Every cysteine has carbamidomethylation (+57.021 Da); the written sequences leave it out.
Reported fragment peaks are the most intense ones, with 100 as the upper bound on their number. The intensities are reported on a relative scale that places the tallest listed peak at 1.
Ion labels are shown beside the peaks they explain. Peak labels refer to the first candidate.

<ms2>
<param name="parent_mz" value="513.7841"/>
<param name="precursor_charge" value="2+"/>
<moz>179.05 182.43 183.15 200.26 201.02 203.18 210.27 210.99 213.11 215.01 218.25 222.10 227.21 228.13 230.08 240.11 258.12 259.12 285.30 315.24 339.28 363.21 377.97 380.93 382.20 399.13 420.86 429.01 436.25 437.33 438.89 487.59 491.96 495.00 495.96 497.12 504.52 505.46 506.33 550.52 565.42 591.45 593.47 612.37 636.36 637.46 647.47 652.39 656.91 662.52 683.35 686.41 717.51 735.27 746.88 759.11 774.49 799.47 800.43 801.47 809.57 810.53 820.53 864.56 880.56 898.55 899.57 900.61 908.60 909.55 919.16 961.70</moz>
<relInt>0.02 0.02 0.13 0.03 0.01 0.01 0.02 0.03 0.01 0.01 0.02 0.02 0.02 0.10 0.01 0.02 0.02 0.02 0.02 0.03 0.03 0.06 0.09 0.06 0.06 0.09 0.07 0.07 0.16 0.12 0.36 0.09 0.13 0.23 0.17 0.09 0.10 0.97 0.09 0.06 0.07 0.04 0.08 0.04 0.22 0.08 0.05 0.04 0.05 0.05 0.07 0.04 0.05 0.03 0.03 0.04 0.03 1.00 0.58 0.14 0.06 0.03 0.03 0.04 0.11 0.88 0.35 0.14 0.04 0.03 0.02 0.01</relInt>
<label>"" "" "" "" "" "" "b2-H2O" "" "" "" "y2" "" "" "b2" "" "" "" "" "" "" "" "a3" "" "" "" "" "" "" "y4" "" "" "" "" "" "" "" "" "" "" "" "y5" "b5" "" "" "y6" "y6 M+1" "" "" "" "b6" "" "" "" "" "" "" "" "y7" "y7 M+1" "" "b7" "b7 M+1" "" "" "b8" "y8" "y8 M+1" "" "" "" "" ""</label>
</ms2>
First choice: KVYAEAFAK
Est. probability: 0.99
Chemical formula: C49H75N11O13 | Bond coverage: 8 of 8 | Observed mass: 1025.554 Da | Residues whose order the peaks leave open: none

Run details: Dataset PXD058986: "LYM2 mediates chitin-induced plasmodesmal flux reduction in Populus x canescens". Organism of origin: Populus tremula x Populus alba. Experimental condition: strain: INRA 717-1B4; material: leaf; extract: chitin bead affinity pull-down, SDS-PAGE gel slice in-gel tryptic digest. Digest: trypsin. Spectra were acquired on LTQ Orbitrap Velos. Fragment tolerance: 0.5 m/z.